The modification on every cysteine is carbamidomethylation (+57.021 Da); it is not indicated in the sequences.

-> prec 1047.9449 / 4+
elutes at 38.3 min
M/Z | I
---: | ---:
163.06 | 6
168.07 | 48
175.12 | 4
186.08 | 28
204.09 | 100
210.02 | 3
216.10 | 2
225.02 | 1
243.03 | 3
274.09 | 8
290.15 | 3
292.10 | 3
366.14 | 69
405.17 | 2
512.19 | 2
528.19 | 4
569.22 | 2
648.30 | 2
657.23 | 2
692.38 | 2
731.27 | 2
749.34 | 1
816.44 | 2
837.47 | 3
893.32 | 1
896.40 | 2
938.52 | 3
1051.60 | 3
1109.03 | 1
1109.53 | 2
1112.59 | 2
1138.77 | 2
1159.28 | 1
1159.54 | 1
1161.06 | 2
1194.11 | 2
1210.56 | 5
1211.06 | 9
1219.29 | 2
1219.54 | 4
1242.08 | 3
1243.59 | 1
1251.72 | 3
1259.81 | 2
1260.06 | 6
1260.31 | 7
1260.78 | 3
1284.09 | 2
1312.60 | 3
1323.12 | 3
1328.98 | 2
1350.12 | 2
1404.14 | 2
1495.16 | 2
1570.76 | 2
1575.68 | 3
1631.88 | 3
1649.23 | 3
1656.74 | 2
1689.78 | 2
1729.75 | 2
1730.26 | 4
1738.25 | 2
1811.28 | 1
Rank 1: SLGSGGSVSQLFSNFTGSVDDR carrying about 1972 Da of N-glycan of unsettled composition [probable]
Neutral mass: 4187.750 Da
Fragment assignments: HexNAc-2H2O at 168.07 | y1 at 175.12 | HexNAc-H2O at 186.08 | HexNAc at 204.09 | int. SQ at 216.10 | y2 at 290.15 | HexHexNAc at 366.14 | y3 at 405.17 | HexHexNAcFuc at 512.19 | Hex2HexNAc at 528.19 | y6 at 648.30 | y7 at 749.34 | y8 at 896.40 | Y0^2+ at 1109.03 | Y0^2+ M+1 at 1109.53 | Y1^2+ at 1210.56 | Y1^2+ M+1 at 1211.06

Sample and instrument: Proteins digested either in solution (ISD) or by protein aggregation capture (PAC); optional plasma pretreatments coded SMSC and RPR; LC-MS/MS proteomics. Proteins were digested with trypsin. The method of fragmentation was HCD.